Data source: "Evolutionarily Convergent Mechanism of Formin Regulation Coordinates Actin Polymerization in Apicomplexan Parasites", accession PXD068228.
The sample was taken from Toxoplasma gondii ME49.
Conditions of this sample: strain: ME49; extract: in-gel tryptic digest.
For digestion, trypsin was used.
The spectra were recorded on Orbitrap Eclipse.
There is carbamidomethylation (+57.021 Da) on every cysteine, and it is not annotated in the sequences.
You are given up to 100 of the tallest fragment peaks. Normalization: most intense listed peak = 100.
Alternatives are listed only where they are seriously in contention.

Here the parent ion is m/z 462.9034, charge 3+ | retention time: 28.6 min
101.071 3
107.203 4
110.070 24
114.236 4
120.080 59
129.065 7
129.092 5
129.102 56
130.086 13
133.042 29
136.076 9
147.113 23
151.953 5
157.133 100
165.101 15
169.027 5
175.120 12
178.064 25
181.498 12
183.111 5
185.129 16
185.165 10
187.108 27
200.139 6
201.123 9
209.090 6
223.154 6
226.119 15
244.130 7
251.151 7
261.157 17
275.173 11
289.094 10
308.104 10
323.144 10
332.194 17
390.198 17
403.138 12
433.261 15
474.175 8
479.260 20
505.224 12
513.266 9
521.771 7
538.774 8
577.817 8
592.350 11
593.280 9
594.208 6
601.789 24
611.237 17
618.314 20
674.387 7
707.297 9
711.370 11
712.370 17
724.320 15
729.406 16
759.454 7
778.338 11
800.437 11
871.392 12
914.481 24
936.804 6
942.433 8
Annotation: 147.113 -> y1, 261.157 -> y2, 332.194 -> y3, 479.260 -> y4, 592.350 -> y5, 729.406 -> y6, 800.437 -> y7, 914.481 -> y8, 521.771 -> y9^2, 601.789 -> y10^2, 185.129 -> b2, 129.102 -> y1-H2O, 130.086 -> y1-NH3, 244.130 -> y2-NH3, 712.370 -> y6-NH3, 513.266 -> y9-NH3^2, 593.280 -> y10-NH3^2, 778.338 -> b7-NH3, 157.133 -> a2, 223.154 -> int(HL-CO), 251.151 -> int(HL), 289.094 -> int(CQ), 323.144 -> int(NAH), 403.138 -> int(CQN), 474.175 -> int(CQNA), 101.071 -> immonium Q, 110.070 -> immonium H, 120.080 -> immonium F, 133.042 -> immonium C(cam)
Putative peptide: AICQNAHLFANK [0.99]
Modifications: only the fixed ones
Elemental formula: C60H95N19O17S
Monoisotopic mass: 1385.6874 Da
Precursor error: +0.7 ppm
Taxon: Toxoplasma gondii
Precursor neutral mass: 1385.688 Da
Residues the ladder does not order: A1-I2